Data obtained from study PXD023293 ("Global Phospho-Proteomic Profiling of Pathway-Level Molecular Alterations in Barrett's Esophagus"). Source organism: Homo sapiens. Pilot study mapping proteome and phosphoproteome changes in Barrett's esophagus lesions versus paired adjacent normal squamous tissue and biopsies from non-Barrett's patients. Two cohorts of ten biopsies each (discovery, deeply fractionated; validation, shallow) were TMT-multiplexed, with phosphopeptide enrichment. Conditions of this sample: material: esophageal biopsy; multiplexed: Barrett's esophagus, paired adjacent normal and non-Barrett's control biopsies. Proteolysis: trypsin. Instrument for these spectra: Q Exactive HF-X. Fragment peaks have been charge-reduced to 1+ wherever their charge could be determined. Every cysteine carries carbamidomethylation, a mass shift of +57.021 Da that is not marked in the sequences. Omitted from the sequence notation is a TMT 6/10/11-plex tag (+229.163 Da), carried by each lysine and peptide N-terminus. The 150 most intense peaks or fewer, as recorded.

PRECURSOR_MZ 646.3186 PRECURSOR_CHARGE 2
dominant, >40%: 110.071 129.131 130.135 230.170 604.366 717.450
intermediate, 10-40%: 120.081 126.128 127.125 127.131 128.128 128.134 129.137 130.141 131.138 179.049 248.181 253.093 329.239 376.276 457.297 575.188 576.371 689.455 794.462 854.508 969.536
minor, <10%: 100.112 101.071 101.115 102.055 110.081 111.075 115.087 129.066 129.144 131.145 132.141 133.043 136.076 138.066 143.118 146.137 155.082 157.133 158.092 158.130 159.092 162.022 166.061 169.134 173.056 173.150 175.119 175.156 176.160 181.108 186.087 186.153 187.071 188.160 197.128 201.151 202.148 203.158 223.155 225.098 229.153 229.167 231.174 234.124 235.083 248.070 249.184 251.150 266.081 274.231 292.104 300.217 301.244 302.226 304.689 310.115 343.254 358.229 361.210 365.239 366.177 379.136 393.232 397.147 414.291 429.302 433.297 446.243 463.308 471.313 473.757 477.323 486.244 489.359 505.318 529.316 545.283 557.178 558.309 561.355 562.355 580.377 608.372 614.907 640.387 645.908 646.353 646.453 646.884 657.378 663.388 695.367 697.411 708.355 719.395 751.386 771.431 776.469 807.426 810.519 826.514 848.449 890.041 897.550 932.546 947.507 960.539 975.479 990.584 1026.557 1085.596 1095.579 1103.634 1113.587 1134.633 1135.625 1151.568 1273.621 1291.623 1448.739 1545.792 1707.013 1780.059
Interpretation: VQFLHDGSC
Estimated confidence: almost certain, 99%
PTMs: only the fixed ones | Mass error: -0.2 ppm | Intensity explained: 74% | Species: Homo sapiens | Measured neutral mass: 1290.623 Da
Peak assignments:
m/z 129.131: reporter
m/z 110.071: imm H
m/z 230.170: intact tag
m/z 604.366: b3
m/z 717.450: b4
m/z 130.135: reporter
m/z 457.297: b2
m/z 130.141: reporter
m/z 128.134: reporter
m/z 131.138: reporter
m/z 126.128: reporter
m/z 127.125: reporter
m/z 969.536: b6
m/z 253.093: HD internal
m/z 128.128: reporter
m/z 127.131: reporter
m/z 179.049: y1
m/z 129.137: reporter
m/z 576.371: a3
m/z 329.239: b1
m/z 854.508: b5
m/z 120.081: imm F
m/z 689.455: a4
m/z 575.188: y5
m/z 1026.557: b7
m/z 826.514: a5
m/z 266.081: y2
m/z 301.244: a1
m/z 231.174: intact tag 13C
m/z 133.043: imm C(cam)
m/z 310.115: HDG internal
m/z 251.150: LH internal
m/z 1085.596: a8
m/z 397.147: HDGS internal
m/z 1095.579: b8-H2O
m/z 557.178: y5-H2O
m/z 366.177: LHD internal
m/z 248.070: y2-H2O
m/z 101.071: imm Q
m/z 111.075: imm H 13C
m/z 429.302: a2
m/z 1291.623: precursor
m/z 173.056: DG internal
m/z 223.155: LH-CO internal
m/z 1113.587: b8
m/z 225.098: HD-CO internal
m/z 129.144: reporter
m/z 131.145: reporter
m/z 132.141: reporter 13C